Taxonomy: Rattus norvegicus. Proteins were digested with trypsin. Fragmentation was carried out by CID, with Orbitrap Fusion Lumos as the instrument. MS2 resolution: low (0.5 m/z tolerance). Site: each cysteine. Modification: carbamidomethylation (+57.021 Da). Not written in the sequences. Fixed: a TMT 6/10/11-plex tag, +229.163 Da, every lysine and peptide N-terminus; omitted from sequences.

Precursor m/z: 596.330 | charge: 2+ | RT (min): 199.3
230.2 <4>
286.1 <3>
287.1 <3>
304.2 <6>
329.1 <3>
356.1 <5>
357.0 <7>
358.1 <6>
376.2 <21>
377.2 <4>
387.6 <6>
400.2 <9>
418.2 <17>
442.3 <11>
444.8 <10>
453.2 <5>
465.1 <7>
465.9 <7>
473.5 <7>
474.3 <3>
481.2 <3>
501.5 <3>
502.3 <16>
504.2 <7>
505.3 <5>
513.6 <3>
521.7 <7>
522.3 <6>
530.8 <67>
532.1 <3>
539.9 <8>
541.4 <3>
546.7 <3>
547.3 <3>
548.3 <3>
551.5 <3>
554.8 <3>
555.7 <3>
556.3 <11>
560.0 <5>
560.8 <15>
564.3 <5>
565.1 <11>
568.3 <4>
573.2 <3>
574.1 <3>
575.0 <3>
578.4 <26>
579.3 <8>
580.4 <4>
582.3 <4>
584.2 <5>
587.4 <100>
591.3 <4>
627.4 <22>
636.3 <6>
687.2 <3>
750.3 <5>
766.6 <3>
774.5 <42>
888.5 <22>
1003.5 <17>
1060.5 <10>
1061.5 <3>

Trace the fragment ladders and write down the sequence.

Given a precursor m/z of 596.330 and a charge of 2+, the neutral mass equals 1190.645 Da.

y ladder, read from the C-terminal end, beginning with water plus a proton (19.018):
y ion 304.2: +285.2 = a gap, perhaps E + R, or V + W
y ion 418.2: +114.0 = N
y ion 565.1: +146.9 = F
y ion 636.3: +71.2 = A
y ion 750.3: +114.0 = N
Step from the final y ion to the whole peptide (MH+): 441.4 = a gap, perhaps D + P, or L/I + V, after taking off the terminal +229.16

b-ion ladder, read starting at the N-terminus, from a single proton (1.007):
b1 329.1: +328.1 = V with the terminal +229.16
b2 442.3: +113.2 = L/I
b3 556.3: +114.0 = N
b4 627.4: +71.1 = A
b5 774.5: +147.1 = F
b6 888.5: +114.0 = N
b7 1003.5: +115.0 = D
b8 1060.5: +57.0 = G
Going from the last b ion to the whole peptide (MH+ minus water): 113.1 = L/I

So the match is VINAFNDGL, and its mass works out to 1190.650 Da. The masses do not tell L from I, so that choice is not read from the ladders.

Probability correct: 0.99
Fragment matches: y3-H2O at 286.1, y3 at 304.2, b1 at 329.1, y4-H2O at 400.2, y4 at 418.2, b2 at 442.3, y5-H2O at 547.3, b3 at 556.3, y5 at 565.1, prec-H2O^2 at 587.4, b4 at 627.4, y6 at 636.3, y7 at 750.3, b5 at 774.5, b6 at 888.5, b7 at 1003.5, b8 at 1060.5, b8 13C at 1061.5